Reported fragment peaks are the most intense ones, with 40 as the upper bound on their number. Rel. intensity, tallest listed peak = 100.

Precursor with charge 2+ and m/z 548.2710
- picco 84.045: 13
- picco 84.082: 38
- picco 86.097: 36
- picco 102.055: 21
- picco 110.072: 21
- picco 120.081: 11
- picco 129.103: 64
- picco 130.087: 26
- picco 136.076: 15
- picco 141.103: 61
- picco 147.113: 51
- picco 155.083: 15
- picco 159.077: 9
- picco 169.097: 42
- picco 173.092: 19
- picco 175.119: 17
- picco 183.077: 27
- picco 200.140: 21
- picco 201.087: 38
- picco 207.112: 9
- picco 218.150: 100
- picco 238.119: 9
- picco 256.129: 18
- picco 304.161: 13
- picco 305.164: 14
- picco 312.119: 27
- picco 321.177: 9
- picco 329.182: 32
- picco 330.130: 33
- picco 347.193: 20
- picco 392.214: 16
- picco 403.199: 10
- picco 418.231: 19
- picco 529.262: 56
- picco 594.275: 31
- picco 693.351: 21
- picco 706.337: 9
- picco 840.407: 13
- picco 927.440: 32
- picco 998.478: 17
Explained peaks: immonium K-NH3 84.082 | immonium F 120.081 | y1-H2O 129.103 | y1-NH3 130.087 | a2 141.103 | y1 147.113 | b2 169.097 | b3-H2O 238.119 | b3 256.129 | y3 321.177 | y4 392.214 | b4 403.199 | y6 594.275 | y7 693.351 | y8 840.407 | y9 927.440 | y10 998.478
Best match: PASFVSDASSK - confident, 99%
Elemental formula: C47H74N12O18
Calculated monoisotopic mass: 1094.5244 Da
Precursor error: +2.8 ppm
Backbone bonds with an ion: 8 of 10
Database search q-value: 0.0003
Protein match: Eukaryotic translation initiation factor 2 subunit 3 (eIF2gamma, Q24208)
Residues: 98-108
Precursor neutral mass: 1094.527 Da
Residues the ladder does not order: S6-D7

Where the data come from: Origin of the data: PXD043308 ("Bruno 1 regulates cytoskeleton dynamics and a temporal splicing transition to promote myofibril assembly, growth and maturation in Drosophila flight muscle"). The material is from Drosophila melanogaster. Sample details: material: flight muscle. The protease used was trypsin. The spectra come from Q Exactive HF, and fragmentation was by HCD.